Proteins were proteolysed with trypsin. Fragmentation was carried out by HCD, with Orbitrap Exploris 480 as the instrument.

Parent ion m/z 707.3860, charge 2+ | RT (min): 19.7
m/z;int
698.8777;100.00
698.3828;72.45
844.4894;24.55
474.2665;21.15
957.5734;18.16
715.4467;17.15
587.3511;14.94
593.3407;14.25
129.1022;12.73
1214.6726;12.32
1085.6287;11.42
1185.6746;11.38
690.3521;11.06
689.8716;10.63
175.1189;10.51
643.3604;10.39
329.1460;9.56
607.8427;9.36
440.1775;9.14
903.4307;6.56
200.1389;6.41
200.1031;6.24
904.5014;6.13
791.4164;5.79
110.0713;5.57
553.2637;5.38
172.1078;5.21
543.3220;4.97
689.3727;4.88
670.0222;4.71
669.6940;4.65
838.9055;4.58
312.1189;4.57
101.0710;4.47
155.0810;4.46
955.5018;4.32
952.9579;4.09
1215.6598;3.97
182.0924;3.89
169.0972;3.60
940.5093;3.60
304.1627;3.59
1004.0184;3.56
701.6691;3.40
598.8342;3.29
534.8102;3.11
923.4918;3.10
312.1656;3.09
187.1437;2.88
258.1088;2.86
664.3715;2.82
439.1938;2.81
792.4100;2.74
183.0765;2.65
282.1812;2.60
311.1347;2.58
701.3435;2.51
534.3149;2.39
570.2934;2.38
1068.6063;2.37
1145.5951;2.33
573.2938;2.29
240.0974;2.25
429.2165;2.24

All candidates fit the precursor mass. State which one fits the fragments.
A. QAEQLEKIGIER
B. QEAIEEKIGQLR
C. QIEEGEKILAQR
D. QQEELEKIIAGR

A - QAEQLEKIGIER. Matched b and y ions per candidate: 16 for A, 6 for B, 2 for C and 2 for D.

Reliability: 0.99
Peak assignments: [(101.0710, "a1"), (172.1078, "a2"), (175.1189, "y1"), (182.0924, "b2-H2O"), (183.0765, "b2-NH3"), (200.1031, "b2"), (240.0974, "int EQ-H2O"), (258.1088, "int EQ"), (304.1627, "y2"), (311.1347, "b3-H2O"), (312.1189, "b3-NH3"), (329.1460, "b3"), (439.1938, "b4-H2O"), (440.1775, "b4-NH3"), (474.2665, "y4"), (534.3149, "y9-H2O++"), (534.8102, "y9-NH3++"), (543.3220, "y9++"), (553.2637, "b5-NH3"), (570.2934, "b5"), (587.3511, "y5"), (598.8342, "y10-H2O++"), (607.8427, "y10++"), (643.3604, "y11++"), (698.3828, "p-H2O++"), (698.8777, "p-NH3++"), (715.4467, "y6"), (844.4894, "y7"), (923.4918, "b8-NH3"), (940.5093, "b8"), (957.5734, "y8"), (1068.6063, "y9-NH3"), (1085.6287, "y9"), (1214.6726, "y10")]